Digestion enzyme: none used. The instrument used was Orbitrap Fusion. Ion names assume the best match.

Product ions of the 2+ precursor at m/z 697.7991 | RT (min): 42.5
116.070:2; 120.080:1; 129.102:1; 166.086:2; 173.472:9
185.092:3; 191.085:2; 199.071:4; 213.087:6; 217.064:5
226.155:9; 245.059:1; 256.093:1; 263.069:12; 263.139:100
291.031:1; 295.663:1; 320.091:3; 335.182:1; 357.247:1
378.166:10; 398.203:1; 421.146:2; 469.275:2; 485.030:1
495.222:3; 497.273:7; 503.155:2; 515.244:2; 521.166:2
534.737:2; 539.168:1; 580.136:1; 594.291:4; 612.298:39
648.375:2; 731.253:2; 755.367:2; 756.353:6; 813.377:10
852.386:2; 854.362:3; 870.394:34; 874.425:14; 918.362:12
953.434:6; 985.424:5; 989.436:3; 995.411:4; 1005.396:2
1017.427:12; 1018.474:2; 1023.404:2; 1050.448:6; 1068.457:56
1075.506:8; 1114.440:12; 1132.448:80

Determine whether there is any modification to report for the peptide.
Modified: yes (oxidation on M1).

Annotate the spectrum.
- 263.14: y2
- 1132.45: b12
- 1068.46: b12-CH4SO
- 612.30: PKGDVD internal
- 874.43: y8
- 263.07: b2
- 1017.43: b11
- 918.36: b10
- 1114.44: b12-H2O
- 378.17: y3
- 226.16: PK internal
- 1075.51: y11
- 497.27: PKGDV internal
- 953.43: b11-CH4SO
- 213.09: DP internal
- 199.07: b2-CH4SO
- 989.44: a11
- 185.09: SP internal
- 320.09: b3
- 854.36: b10-CH4SO
- 1018.47: y10
- 503.16: b6-H2O
- 521.17: b6
- 166.09: y1
- 245.06: b2-H2O
- 398.20: PKGD internal
- 256.09: b3-CH4SO
- 120.08: imm(F)

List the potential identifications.
M[Oxidation]DGGGSPKGDVDPF (99%)

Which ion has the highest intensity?
The identity of the m/z 263.139 peak is y2: the last 2 residues (PF), charge 1+.

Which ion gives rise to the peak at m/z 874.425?
The peak at m/z 874.425 is the ion y8, which here means the last 8 residues (PKGDVDPF), charge 1+.

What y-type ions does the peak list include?
y1, y2, y3, y8, y10 and y11.